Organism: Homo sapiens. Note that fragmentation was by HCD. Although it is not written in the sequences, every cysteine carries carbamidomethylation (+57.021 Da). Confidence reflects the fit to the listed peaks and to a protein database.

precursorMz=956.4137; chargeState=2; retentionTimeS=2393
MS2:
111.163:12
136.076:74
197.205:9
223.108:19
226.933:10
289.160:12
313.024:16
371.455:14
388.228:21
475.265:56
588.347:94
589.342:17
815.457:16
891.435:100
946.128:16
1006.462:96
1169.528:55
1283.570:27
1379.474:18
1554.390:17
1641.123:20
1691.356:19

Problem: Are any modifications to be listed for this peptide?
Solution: Yes. The peptide carries the following: deamidation on N9.

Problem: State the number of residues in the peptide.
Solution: A total of 17 residues.

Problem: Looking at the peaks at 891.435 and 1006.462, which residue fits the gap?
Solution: Here the gap is 115.027, a match for asparagine (N) with deamidation with its residue mass of 115.027.

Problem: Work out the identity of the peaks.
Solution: 136.076 = Y immonium, 289.160 = y2, 388.228 = y3, 475.265 = y4, 588.347 = y5, 891.435 = y8, 1006.462 = y9, 1169.528 = y10, 1283.570 = y11

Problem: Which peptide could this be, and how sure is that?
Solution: TGSYGYNYN[+0.9840]GMDLSVNR [99%]

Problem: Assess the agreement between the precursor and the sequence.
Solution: Computed m/z 956.4125, giving +1.2 ppm error.